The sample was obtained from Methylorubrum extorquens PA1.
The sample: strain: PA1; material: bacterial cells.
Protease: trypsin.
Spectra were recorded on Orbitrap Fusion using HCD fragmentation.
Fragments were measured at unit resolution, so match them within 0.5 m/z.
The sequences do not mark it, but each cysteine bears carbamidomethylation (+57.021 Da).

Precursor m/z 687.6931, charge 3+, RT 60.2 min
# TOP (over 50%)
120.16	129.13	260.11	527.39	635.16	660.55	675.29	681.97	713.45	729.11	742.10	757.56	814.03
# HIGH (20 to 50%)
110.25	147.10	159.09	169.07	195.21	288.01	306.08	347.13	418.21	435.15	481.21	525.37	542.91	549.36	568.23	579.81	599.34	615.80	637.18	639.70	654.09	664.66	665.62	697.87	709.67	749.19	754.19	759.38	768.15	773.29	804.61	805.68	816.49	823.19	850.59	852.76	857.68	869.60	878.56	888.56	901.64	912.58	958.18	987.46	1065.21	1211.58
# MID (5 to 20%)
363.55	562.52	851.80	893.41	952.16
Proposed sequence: ASFELGHGLGNQHWPAVIK
Estimated probability: 99%
Alternative assignments: none found
Molecular formula: C95H141N27O25; Error: -0.8 ppm; Intensity explained: 55%; Backbone bonds with an ion: 13 of 18; Order taken from the database: A1-S2, G8-L9, G10-Q12, A16-V17
Identified fragments: 120.16 immonium F | 129.13 y1-H2O+ | 147.10 y1+ | 260.11 y2+ | 306.08 b3+ | 435.15 b4+ | 527.39 y5+ | 635.16 y17+++ | 660.55 y12++ | 675.29 b13++ | 681.97 prec-H2O+++ | 713.45 y6+ | 729.11 y13++ | 757.56 y14++ | 768.15 b14++ | 814.03 y15++ | 816.49 b15++ | 850.59 y7+ | 869.60 y16-H2O++ | 878.56 y16++ | 901.64 b17++ | 912.58 b9+ | 952.16 y17++ | 958.18 b18++ | 1211.58 b12+